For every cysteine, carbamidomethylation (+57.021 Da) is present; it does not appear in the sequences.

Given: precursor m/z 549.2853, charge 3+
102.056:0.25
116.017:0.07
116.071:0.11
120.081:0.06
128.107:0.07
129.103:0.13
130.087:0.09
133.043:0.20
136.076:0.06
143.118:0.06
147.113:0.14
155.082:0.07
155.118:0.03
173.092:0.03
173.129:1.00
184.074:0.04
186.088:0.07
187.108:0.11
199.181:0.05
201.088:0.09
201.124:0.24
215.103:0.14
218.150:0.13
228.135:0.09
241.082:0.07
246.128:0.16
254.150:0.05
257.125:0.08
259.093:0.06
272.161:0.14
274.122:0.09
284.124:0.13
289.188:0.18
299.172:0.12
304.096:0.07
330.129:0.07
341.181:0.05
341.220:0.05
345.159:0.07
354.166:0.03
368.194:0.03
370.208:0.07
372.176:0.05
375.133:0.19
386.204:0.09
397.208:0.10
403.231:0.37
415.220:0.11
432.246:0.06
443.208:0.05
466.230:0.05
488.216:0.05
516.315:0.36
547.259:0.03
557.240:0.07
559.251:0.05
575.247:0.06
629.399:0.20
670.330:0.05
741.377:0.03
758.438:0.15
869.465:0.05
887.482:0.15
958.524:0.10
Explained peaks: y1 (147.113), y2 (218.150), y3 (289.188), y4 (403.231), y5 (516.315), y6 (629.399), y7 (758.438), y8 (887.482), y9 (958.524), b2 (201.124), b3 (272.161), b4 (415.220), b5 (575.247), y1-18 (129.103), y1-17 (130.087), y4-17 (386.204), b3-18 (254.150), b4-18 (397.208), b5-18 (557.240), b6-18 (670.330), a2 (173.129), a5 (547.259), internal-AE-28 (173.092), internal-NA (186.088), internal-AE(+14.02)-28 (187.108), internal-AE (201.088), internal-AE(+14.02) (215.103), internal-IN (228.135), internal-EE-18 (241.082), internal-CL-28 (246.128), internal-NAA (257.125), internal-EE (259.093), internal-CL (274.122), internal-INA (299.172), internal-E(+14.02)C (304.096), internal-AEE (330.129), internal-LIN (341.220), internal-CLA (345.159), internal-EEL-18 (354.166), internal-INAA (370.208), internal-EEL (372.176), internal-AE(+14.02)C (375.133), internal-IAE(+14.02)C (488.216), imm E (102.056), imm C(cam) (133.043)
First choice: SIAE(+14.02)CLAEELINAAK (good, 90%)
Mods: methylation on E4
Theoretical neutral mass: 1644.8393 Da
Error: -3.2 ppm
Bond coverage: 13 of 14
Protein: Small ribosomal subunit protein uS7 (rps-5, Q7RVI1)
Location: 177-191
Taxon: Neurospora crassa
Observed mass: 1644.834 Da
Residues the ladder does not order: S1-I2

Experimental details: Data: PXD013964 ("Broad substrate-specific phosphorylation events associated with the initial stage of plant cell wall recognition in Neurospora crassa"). Sample organism: Neurospora crassa. Recorded for this sample: strain: FGSC 2489; genotype: wild type; medium: Vogel's salts, pre-grown on 2% sucrose; treatment: D-galacturonic acid + L-rhamnose; dose: 1 mM each; time: 2 minute. Enzymatic digestion was performed using trypsin. The instrument used was Q Exactive.